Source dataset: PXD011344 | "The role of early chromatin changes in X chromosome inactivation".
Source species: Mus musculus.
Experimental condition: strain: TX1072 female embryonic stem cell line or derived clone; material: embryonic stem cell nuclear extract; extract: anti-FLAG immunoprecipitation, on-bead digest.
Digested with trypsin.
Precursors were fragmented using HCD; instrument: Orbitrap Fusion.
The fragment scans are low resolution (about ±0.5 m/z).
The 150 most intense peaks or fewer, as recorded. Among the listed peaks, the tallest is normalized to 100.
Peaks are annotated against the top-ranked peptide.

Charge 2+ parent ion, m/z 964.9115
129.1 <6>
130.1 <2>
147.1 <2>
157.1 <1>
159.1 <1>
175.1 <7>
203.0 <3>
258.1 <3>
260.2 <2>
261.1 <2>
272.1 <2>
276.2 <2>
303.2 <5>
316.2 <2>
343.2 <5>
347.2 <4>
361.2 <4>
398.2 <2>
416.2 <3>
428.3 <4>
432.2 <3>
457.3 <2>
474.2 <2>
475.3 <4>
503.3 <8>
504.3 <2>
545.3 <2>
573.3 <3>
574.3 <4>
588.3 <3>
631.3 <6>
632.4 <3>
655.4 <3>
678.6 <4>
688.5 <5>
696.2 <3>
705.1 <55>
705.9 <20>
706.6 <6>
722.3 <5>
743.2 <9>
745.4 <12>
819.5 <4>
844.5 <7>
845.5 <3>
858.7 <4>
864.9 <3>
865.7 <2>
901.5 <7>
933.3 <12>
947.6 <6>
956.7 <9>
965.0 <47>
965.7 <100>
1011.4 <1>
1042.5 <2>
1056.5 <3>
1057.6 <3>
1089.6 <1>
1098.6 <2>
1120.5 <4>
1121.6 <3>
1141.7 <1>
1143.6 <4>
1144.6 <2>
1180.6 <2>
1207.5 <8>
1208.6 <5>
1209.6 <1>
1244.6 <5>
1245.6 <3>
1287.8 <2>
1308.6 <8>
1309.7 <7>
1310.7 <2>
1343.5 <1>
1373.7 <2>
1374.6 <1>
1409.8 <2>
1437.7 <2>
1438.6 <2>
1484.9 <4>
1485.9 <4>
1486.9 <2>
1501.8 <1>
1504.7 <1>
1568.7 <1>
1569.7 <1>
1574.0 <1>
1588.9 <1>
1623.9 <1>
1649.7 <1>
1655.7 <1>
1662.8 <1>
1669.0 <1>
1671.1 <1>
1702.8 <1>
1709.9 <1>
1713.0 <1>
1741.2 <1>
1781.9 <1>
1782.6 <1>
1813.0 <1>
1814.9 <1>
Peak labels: [(303.2, "y2"), (432.2, "y3"), (503.3, "y4"), (574.3, "y5"), (631.3, "y6"), (745.4, "y7"), (844.5, "y8"), (1120.5, "y10"), (1207.5, "y11"), (1308.6, "y12"), (1437.7, "y13"), (203.0, "b2"), (260.2, "b3"), (361.2, "b4"), (722.3, "b7"), (157.1, "y1-H2O"), (343.2, "b4-H2O"), (474.2, "b5-H2O"), (956.7, "p-NH3 2+"), (504.3, "y4 iso1"), (632.4, "y6 iso1"), (845.5, "y8 iso1"), (1121.6, "y10 iso1"), (1208.6, "y11 iso1"), (1309.7, "y12 iso1")]
Candidates:
* MAGTMETSEM(ox)VNGAAEQR | 99%
Modifications: oxidation on M10 | Elemental formula: C74H125N23O31S3 | Explained intensity: 23% | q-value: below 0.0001 | Species: Mus musculus | Precursor neutral mass: 1927.808 Da | Order not shown by the fragments: M1-A2, E9-M10, Q17-R18